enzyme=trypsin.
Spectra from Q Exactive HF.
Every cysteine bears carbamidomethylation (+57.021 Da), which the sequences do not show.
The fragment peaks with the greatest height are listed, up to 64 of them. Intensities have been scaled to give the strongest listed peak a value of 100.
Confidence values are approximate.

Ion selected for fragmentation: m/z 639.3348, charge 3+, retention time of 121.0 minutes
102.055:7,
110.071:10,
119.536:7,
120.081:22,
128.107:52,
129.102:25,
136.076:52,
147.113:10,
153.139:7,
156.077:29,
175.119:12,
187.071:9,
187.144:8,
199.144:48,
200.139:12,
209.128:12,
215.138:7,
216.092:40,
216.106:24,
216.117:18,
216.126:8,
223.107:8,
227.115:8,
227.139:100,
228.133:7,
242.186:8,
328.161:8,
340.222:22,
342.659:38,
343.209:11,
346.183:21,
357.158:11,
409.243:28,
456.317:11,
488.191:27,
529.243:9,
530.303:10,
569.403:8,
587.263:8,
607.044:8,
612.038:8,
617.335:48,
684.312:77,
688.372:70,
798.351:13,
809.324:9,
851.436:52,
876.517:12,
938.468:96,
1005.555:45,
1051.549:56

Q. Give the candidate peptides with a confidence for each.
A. KLTIISYGELNPVCTAH
Est. probability: 99%

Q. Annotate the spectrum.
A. 102.055 [Imm-E]; 110.071 [Imm-H]; 136.076 [Imm-Y]; 156.077 [y1]; 227.115 [y2]; 242.186 [b2]; 328.161 [y3]; 342.659 [y6++]; 357.158 [int. PVC]; 456.317 [b4]; 488.191 [y4]; 529.243 [int. PVCTA]; 569.403 [b5]; 587.263 [y5]; 684.312 [y6]; 798.351 [y7]; 876.517 [b8]; 1005.555 [b9]

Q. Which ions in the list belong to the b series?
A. b2, b4, b5, b8 and b9.

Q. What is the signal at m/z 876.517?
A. The ion b8 accounts for m/z 876.517: the first 8 residues (KLTIISYG), charge 1+.

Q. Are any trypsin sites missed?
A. Yes; the enzyme missed 1, after K1.